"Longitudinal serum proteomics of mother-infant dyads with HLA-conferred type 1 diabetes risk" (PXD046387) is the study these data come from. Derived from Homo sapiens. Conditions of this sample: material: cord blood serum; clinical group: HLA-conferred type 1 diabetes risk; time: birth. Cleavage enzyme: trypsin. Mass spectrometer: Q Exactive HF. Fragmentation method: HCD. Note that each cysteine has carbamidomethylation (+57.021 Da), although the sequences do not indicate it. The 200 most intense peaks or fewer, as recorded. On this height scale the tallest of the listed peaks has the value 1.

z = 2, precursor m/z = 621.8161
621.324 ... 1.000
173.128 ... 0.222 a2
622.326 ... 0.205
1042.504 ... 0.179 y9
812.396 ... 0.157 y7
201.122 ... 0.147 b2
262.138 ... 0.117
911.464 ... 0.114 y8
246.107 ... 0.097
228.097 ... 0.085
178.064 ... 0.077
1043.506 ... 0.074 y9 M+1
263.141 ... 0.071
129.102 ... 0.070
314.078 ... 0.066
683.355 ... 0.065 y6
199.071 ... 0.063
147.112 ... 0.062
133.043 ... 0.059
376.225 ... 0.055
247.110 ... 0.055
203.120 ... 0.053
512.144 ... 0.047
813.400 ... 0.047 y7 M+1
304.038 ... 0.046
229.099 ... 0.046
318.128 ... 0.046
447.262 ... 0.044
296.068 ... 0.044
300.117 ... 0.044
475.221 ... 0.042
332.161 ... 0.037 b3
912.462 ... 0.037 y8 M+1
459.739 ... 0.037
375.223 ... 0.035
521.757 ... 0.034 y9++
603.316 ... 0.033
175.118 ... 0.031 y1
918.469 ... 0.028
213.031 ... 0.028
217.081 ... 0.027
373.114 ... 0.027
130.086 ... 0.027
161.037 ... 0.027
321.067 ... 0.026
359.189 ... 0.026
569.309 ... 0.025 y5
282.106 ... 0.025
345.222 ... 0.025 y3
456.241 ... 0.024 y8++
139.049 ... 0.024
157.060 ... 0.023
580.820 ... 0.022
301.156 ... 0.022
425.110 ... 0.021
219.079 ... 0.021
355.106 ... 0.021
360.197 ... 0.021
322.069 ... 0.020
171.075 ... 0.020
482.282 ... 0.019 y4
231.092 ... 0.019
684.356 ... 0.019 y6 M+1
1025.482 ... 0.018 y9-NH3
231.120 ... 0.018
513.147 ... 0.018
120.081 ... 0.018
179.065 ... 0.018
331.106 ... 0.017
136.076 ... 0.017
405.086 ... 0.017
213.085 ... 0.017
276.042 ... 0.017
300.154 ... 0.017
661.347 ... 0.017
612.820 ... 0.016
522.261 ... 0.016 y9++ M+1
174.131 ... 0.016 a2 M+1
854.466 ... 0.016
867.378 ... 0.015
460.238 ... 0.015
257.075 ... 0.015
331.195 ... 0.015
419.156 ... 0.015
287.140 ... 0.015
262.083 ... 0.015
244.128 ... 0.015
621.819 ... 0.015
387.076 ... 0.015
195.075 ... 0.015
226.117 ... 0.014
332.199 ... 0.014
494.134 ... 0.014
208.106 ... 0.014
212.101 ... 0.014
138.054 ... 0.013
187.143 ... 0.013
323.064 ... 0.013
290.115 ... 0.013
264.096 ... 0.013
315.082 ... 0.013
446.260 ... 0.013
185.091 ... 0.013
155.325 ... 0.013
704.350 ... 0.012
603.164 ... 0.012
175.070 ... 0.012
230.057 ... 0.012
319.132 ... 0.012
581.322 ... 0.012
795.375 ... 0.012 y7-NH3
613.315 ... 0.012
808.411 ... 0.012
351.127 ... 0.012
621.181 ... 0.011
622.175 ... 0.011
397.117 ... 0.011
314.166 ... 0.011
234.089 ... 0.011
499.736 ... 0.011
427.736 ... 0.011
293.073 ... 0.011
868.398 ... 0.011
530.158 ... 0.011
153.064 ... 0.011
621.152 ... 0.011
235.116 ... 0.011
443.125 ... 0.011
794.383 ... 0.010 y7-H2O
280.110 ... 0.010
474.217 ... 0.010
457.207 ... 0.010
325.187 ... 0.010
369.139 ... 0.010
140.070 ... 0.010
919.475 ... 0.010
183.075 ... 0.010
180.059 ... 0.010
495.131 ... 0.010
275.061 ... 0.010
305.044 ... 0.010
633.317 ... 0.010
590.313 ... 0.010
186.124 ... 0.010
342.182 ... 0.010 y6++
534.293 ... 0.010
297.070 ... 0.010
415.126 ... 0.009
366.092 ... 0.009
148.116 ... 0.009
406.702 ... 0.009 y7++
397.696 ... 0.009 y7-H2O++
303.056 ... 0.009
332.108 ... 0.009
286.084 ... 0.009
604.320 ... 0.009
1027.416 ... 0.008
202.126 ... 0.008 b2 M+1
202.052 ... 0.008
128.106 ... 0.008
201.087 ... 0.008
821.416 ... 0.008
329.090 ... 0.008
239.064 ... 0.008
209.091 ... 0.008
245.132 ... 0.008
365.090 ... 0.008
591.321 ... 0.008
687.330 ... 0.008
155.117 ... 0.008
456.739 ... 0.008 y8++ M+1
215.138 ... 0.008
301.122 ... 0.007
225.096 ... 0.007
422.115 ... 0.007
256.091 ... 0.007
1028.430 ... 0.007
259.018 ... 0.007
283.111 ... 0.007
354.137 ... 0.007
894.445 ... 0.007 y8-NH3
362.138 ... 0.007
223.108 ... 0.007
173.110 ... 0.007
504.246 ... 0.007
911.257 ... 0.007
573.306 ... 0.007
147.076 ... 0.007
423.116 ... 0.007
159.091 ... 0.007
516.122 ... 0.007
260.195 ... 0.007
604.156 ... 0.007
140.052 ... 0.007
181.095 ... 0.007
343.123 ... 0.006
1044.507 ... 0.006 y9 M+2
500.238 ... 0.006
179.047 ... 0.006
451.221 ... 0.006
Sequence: TVMVENSHGLR (0.99)
Modifications: none
Molecular formula: C51H87N17O17S
Precursor error: -0.8 ppm
Intensity explained: 24%
Bonds covered: 8 of 10
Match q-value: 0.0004
Order not fixed by the main ion series: T1-V2, G9-L10